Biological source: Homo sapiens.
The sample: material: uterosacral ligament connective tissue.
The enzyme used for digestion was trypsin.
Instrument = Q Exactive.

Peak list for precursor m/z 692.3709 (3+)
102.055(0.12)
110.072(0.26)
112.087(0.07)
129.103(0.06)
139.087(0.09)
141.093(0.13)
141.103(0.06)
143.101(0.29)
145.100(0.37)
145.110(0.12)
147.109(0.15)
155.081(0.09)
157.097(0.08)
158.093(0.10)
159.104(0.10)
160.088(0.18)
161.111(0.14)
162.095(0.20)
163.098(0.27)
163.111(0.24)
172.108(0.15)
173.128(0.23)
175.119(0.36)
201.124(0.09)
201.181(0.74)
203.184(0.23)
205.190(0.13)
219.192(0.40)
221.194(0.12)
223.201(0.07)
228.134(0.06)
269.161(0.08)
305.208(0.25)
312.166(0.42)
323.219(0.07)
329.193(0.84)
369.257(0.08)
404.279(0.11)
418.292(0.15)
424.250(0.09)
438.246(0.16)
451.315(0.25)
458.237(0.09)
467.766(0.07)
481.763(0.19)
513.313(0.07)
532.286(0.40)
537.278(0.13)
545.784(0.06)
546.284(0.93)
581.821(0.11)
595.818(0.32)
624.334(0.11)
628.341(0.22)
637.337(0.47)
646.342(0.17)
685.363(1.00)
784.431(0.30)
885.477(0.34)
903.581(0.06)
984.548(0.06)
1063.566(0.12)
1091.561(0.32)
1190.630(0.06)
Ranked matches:
1. (itraq8)-VRGEESEVTVGGLEPGR: 99%
PTMs: an iTRAQ 8-plex tag on the N-terminus
Formula: C80[13C]7H147N26[15N]O31
Precursor error: -2.5 ppm
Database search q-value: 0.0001
Residues the ladder does not order: R2-E5, G12-L13, P15-G16
Assignments: {"y7": 685.36, "b7²⁺": 546.28, "y3": 329.19, "b9-H2O²⁺": 637.34, "y3-NH3": 312.17, "y1": 175.12, "y9": 885.48, "b8²⁺": 595.82, "b7": 1091.56, "y8": 784.43, "internal-VT-CO": 173.13, "y6": 628.34, "b6²⁺": 481.76, "b9²⁺": 646.34, "b5²⁺": 438.25, "b7-H2O²⁺": 537.28, "a7": 1063.57, "immonium E": 102.06, "b1": 404.28, "y1-NH3": 158.09, "internal-PG": 155.08, "internal-VT": 201.12, "y4": 458.24, "internal-VG": 157.10, "immonium R-NH3": 112.09, "y10": 984.55, "internal-GGL": 228.13, "internal-VG-CO": 129.10, "b8": 1190.63}